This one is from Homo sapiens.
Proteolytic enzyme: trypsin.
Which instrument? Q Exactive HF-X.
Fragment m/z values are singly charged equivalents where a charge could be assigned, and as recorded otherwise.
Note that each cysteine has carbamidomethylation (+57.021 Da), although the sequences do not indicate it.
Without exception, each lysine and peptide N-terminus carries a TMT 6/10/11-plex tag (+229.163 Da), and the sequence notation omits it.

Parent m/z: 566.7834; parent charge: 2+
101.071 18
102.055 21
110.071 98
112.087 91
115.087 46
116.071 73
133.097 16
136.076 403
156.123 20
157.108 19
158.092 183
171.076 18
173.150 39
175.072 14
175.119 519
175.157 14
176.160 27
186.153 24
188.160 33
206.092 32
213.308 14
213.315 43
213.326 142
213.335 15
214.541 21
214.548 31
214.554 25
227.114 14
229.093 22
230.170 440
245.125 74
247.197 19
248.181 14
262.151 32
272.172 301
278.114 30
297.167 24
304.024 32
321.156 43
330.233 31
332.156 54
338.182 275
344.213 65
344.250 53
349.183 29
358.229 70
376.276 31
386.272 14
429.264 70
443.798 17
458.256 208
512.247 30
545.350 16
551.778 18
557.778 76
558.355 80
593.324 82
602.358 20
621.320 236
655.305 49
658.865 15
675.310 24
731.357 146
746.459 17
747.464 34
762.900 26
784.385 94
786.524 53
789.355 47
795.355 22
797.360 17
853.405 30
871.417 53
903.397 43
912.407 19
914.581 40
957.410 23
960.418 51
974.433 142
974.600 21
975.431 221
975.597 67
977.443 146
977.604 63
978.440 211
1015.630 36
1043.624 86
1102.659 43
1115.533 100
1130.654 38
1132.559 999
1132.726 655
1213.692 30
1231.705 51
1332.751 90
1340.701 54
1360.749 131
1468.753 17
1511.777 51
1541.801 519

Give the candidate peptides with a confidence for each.
NNYYSSR
P(correct): 98%

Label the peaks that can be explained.
* 175.12 = y1
* 262.15 = y2
* 349.18 = y3
* 512.25 = y4
* 675.31 = y5
* 789.36 = y6
* 344.21 = b1
* 458.26 = b2
* 621.32 = b3
* 784.39 = b4
* 871.42 = b5
* 157.11 = y1-H2O
* 158.09 = y1-NH3
* 245.13 = y2-NH3
* 332.16 = y3-NH3
* 853.41 = b5-H2O
* 593.32 = a3
* 557.78 = precursor-H2O²⁺
* 1132.56 = precursor
* 112.09 = imm R-NH3
* 136.08 = imm Y
* 230.17 = whole tag

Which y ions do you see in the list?
y1, y2, y3, y4, y5 and y6.

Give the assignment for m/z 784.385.
m/z: 784.385 | Ion: b4 | Description: the first 4 residues (NNYY), charge 1+

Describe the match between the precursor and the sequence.
Taking 566.7829 as the calculated m/z, the error equals +0.9 ppm.